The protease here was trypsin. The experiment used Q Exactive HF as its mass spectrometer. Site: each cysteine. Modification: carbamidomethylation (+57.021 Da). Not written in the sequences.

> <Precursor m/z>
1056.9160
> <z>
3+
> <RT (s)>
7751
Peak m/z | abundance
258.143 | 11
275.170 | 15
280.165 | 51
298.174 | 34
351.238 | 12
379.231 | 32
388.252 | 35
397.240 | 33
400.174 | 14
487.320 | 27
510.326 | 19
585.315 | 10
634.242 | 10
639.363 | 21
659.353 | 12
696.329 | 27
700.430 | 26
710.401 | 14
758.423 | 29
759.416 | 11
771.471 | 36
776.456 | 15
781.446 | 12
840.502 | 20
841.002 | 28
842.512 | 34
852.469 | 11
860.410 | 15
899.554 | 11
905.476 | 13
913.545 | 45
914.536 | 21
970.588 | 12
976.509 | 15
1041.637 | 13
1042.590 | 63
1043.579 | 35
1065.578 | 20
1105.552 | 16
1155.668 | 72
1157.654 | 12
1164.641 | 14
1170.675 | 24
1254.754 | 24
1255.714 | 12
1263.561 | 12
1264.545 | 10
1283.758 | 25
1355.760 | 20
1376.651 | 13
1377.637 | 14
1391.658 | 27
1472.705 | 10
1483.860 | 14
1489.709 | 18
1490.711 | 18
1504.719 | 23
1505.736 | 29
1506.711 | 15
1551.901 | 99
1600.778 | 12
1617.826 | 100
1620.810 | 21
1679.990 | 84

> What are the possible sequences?
KIGMTQVFAENGDLIPVTVIEAAANVVLQK (99%)

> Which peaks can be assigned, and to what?
258.143 is y2-NH3, 275.170 is y2, 280.165 is internal PVT-H2O, 298.174 is internal PVT, 388.252 is y3, 397.240 is internal PVTV, 487.320 is y4, 510.326 is internal PVTVI, 659.353 is b6, 696.329 is b13 2+, 700.430 is y6, 758.423 is b7, 771.471 is y7, 776.456 is y15 2+, 842.512 is y8, 905.476 is b8, 913.545 is y9, 976.509 is b9, 1042.590 is y10, 1105.552 is b10, 1155.668 is y11, 1254.754 is y12, 1255.714 is y24 2+, 1391.658 is b13, 1504.719 is b14, 1551.901 is y15, 1600.778 is b15-NH3, 1617.826 is b15